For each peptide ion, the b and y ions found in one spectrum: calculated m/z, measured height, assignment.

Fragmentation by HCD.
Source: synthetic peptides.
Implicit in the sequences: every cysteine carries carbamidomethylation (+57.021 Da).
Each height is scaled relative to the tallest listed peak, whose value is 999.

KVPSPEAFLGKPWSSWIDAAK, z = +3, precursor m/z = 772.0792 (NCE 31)
147.113: 285 y1
218.150: 143 y2
228.171: 333 b2
289.187: 285 y3
355.198: 48 b7 2+
404.214: 238 y4
517.298: 143 y5
580.790: 333 y10 2+
673.349: 95 y12 2+
709.388: 48 b7
729.891: 48 y13 2+
762.914: 48 b14 2+
790.409: 143 y7
803.425: 95 y14 2+
838.943: 143 y15 2+
856.456: 48 b8
877.441: 238 y8
903.465: 143 y16 2+
951.991: 618 y17 2+
969.540: 95 b9
995.507: 190 y18 2+
1026.562: 95 b10
1044.033: 999 y19 2+
1063.521: 143 y9
1093.568: 48 y20 2+
1154.657: 95 b11
1160.573: 951 y10
1288.668: 95 y11
1345.690: 238 y12
1458.774: 95 y13
1605.842: 95 y14

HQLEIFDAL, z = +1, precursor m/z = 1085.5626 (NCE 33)
203.139: 20 y2
266.125: 999 b2
379.209: 370 b3
508.251: 849 b4
621.336: 350 b5
768.404: 90 b6
883.431: 220 b7
954.468: 100 b8

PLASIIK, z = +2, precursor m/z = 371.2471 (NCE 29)
147.113: 629 y1
211.144: 460 b2
260.197: 599 y2
282.181: 290 b3
369.213: 430 b4
373.281: 90 y3
460.313: 200 y4
482.297: 110 b5
531.350: 999 y5
644.434: 929 y6

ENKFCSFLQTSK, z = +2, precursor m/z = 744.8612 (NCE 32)
147.113: 280 y1
234.145: 490 y2
244.093: 110 b2
335.193: 659 y3
372.188: 90 b3
463.251: 410 y4
513.739: 10 b8 2+
519.256: 310 b4
576.335: 330 y5
623.318: 500 y10 2+
679.287: 60 b5
680.340: 150 y11 2+
723.404: 210 y6
766.319: 30 b6
810.436: 490 y7
913.387: 40 b7
970.466: 999 y8
1026.471: 70 b8
1117.535: 879 y9
1154.530: 30 b9
1245.630: 110 y10
1342.610: 10 b11

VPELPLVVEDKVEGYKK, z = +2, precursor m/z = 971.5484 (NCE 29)
197.128: 143 b2
275.208: 71 y2
326.171: 535 b3
439.255: 535 b4
495.293: 107 y4
536.308: 36 b5
624.335: 71 y5
649.392: 143 b6
748.460: 143 b7
752.424: 678 y13 2+
752.917: 285 b14 2+
808.967: 321 y14 2+
847.529: 71 b8
851.499: 143 y7
873.488: 71 y15 2+
898.496: 178 b16 2+
922.014: 606 y16 2+
966.525: 71 y8
1091.598: 36 b10
1095.568: 143 y9
1194.636: 357 y10
1293.705: 143 y11
1406.789: 107 y12
1447.804: 36 b13
1503.842: 999 y13
1504.826: 285 b14
1745.968: 36 y15